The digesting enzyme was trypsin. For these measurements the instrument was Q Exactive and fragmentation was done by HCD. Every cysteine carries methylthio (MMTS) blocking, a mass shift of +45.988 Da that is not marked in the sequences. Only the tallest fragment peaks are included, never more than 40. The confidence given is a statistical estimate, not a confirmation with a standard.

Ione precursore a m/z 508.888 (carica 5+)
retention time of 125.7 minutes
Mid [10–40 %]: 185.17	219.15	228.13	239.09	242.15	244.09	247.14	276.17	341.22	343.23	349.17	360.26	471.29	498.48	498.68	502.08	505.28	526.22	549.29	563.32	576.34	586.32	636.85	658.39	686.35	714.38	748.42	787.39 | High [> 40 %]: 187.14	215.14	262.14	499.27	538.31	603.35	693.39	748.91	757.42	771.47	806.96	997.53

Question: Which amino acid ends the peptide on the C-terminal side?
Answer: K = lysine.

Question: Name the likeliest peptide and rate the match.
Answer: KTLQDQTLVQIFKPLTHSLSDK (confidence 99%)

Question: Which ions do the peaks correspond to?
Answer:
- 187.14: int. TL-CO
- 215.14: int. TL
- 228.13: int. VQ
- 242.15: int. LQ
- 244.09: int. QD
- 262.14: y2
- 276.17: int. FK
- 341.22: int. LVQ
- 343.23: b3
- 349.17: y3
- 471.29: b4
- 499.27: y9 2+
- 505.28: y13 3+
- 538.31: y14 3+
- 549.29: y5
- 563.32: y10 2+
- 586.32: b5
- 636.85: y11 2+
- 686.35: y6
- 693.39: y12 2+
- 714.38: b6
- 748.42: y13-H2O 2+
- 748.91: y13-NH3 2+
- 757.42: y13 2+
- 787.39: y7
- 806.96: y14 2+
- 997.53: y9

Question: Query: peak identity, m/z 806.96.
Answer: The peak at m/z 806.96 belongs to y14 2+, i.e. the last 14 residues (VQIFKPLTHSLSDK), charge 2+.

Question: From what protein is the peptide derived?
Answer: PHD finger protein 3 (PHF3, Q92576), residues 578 to 599.

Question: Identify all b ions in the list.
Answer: b3, b4, b5 and b6.